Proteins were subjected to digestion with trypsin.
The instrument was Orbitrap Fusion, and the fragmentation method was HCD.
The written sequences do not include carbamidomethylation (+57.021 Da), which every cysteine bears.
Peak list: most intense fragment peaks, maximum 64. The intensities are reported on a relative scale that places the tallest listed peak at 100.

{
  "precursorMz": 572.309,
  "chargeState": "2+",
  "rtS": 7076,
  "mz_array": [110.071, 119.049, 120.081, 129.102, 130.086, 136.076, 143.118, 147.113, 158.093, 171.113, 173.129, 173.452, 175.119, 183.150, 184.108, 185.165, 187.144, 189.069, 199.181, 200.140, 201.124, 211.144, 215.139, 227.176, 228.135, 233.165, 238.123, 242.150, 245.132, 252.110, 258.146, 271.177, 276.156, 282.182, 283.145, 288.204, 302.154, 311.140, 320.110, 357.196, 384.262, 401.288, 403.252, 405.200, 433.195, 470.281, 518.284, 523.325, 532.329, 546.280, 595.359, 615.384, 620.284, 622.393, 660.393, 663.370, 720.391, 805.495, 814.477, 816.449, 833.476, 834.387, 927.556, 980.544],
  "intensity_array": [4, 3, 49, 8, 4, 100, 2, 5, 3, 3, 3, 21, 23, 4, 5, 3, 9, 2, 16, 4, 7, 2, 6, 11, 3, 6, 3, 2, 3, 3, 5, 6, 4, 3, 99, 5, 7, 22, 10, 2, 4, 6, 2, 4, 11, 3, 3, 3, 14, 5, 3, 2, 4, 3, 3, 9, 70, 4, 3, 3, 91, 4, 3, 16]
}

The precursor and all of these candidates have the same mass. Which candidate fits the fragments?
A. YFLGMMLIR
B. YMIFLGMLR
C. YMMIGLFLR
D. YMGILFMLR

Answer: A, YFLGMMLIR.

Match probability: 0.99
Explained peaks: 175.119 is y1 +R, 288.204 is y2 +I, 401.288 is y3 +L, 532.329 is y4 +M, 663.370 is y5 +M, 720.391 is y6 +G, 833.476 is y7 +L, 980.544 is y8 +F, 311.140 is b2 +YF, 158.093 is y1-NH3, 271.177 is y2-NH3, 384.262 is y3-NH3, 816.449 is y7-NH3, 283.145 is a2, 143.118 is internal LG-CO, 171.113 is internal LG, 189.069 is internal GM, 199.181 is internal LI-CO, 227.176 is internal LI, 245.132 is internal ML, 302.154 is internal LGM, 320.110 is internal GMM, 433.195 is internal LGMM, 120.081 is Imm-F, 136.076 is Imm-Y